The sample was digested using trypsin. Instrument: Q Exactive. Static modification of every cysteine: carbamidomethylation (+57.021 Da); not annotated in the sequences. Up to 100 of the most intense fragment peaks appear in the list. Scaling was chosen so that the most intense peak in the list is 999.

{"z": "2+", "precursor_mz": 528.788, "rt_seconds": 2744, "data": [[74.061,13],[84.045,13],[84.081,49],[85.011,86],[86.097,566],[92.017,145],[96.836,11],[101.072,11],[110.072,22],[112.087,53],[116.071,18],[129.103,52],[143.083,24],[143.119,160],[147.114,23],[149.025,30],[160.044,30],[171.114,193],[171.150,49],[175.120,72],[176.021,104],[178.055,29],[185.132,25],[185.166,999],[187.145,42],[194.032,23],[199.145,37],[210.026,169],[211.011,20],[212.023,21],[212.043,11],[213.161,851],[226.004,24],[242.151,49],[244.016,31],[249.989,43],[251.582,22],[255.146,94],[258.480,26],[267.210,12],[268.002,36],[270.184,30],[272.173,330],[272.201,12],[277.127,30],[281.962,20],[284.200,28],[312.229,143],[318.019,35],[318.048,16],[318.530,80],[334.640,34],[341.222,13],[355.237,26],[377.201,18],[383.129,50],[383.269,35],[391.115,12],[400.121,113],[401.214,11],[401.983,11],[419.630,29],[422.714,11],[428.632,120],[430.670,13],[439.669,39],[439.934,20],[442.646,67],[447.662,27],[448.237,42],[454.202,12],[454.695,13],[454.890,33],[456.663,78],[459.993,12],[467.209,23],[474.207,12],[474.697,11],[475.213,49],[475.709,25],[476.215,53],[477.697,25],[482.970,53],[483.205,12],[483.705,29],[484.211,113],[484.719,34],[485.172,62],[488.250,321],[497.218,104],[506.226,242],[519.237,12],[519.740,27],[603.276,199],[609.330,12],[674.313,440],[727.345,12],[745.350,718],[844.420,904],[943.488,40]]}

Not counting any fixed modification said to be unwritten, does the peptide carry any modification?
Negative.

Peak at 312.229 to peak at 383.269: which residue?
The separation is 71.040, consistent with alanine (A) at residue mass 71.037.

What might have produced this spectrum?
LVVAADSEPR
Probability correct: 99%

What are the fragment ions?
imm. E-H2O at 84.045, imm. L/I at 86.097, imm. R-NH3 at 112.087, int. AA at 143.083, int. VA-CO at 143.119, int. VA at 171.114, int. VV-CO at 171.150, y1 at 175.120, a2 at 185.166, int. VV at 199.145, b2 at 213.161, int. VAA at 242.151, y2-NH3 at 255.146, int. VVA at 270.184, y2 at 272.173, b3 at 312.229, int. VVAA at 341.222, b4 at 383.269, y3 at 401.214, y8++ at 422.714, y4 at 488.250, y5 at 603.276, y6 at 674.313, y7-H2O at 727.345, y7 at 745.350, y8 at 844.420, y9 at 943.488

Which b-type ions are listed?
b2, b3 and b4.

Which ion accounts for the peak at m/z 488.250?
You are looking at y4 at m/z 488.250, which corresponds to the last 4 residues (SEPR), charge 1+.